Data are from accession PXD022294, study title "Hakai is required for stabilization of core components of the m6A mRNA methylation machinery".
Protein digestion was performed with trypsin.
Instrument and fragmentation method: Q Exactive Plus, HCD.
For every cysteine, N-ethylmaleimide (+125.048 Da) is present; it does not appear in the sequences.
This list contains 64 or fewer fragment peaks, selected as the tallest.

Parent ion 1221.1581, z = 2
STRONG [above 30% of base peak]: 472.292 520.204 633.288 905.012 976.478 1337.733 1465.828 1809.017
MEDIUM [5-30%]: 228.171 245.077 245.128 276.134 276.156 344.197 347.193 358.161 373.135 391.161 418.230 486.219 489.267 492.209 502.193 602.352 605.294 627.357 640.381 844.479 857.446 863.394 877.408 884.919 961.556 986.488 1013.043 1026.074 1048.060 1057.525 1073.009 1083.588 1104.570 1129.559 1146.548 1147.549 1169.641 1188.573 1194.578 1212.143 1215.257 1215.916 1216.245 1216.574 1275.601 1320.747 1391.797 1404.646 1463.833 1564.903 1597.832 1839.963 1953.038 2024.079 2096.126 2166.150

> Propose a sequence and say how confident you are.
1. FQDEIPFVKPAPIDLELAAAEK, 0.99

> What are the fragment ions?
276.156 [y2 +EK], 347.193 [y3 +A], 418.230 [y4 +A], 489.267 [y5 +A], 602.352 [y6 +L], 844.479 [y8 +LE], 1169.641 [y11 +PID], 1337.733 [y13 +PA], 1465.828 [y14 +K], 1564.903 [y15 +V], 1809.017 [y17 +PF], 905.012 [y17^2+], 961.556 [y18^2+ +I], 1026.074 [y19^2+ +E], 276.134 [b2 +FQ], 391.161 [b3 +D], 520.204 [b4 +E], 633.288 [b5 +I], 877.408 [b7 +PF], 976.478 [b8 +V], 1104.570 [b9 +K], 1597.832 [b14], 1839.963 [b16 +LE], 1953.038 [b17 +L], 2024.079 [b18 +A], 1048.060 [b19^2+ +A], 2166.150 [b20 +A], 1083.588 [b20^2+], 502.193 [b4-H2O], 492.209 [a4], 605.294 [a5], 1212.143 [precursor-H2O^2+], 228.171 [internal VK], 245.077 [internal DE], 245.128 [internal PF], 344.197 [internal PFV], 358.161 [internal DEI], 373.135 [internal QDE], 472.292 [internal PFVK], 486.219 [internal QDEI], 640.381 [internal PFVKPA]

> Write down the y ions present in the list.
y2, y3, y4, y5, y6, y8, y11, y13, y14, y15, y17, y18 and y19.

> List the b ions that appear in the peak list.
b2, b3, b4, b5, b7, b8, b9, b14, b16, b17, b18, b19 and b20.

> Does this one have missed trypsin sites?
No.

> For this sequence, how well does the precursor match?
Referenced to the computed m/z of 1221.1518, the error is +5.2 ppm.